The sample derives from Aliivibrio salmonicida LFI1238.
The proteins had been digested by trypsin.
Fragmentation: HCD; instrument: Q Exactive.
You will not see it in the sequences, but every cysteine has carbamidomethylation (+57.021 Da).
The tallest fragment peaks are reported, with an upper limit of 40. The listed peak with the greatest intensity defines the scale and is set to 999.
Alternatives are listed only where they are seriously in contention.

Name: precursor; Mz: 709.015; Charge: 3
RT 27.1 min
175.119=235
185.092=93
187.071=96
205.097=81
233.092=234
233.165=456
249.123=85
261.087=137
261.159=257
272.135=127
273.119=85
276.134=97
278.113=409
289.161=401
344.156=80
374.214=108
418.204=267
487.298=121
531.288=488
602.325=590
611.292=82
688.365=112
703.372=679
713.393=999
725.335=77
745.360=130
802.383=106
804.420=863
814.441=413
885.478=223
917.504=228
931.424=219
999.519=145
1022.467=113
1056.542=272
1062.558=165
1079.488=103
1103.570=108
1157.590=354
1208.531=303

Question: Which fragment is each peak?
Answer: 175.119 is y1+ +R, 289.161 is y2+ +N, 418.204 is y3+ +E, 531.288 is y4+ +I, 602.325 is y5+ +A, 703.372 is y6+ +T, 804.420 is y7+ +T, 917.504 is y8+ +L, 1103.570 is y10+ +GE, 278.113 is b2+ +YN, 611.292 is b5+ +PVH, 725.335 is b7+ +GG, 1022.467 is b10+ +PAE, 1079.488 is b11+ +G, 1208.531 is b12+ +E, 272.135 is y2-NH3+, 261.087 is b2-NH3+, 187.071 is int EG

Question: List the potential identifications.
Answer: YNPVHGGPAEGELTTAIENR
Confidence: 0.99

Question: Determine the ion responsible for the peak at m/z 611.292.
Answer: The peak at m/z 611.292 is b5+: the first 5 residues (YNPVH), charge 1+.

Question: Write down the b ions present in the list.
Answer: b2, b5, b7, b10, b11 and b12.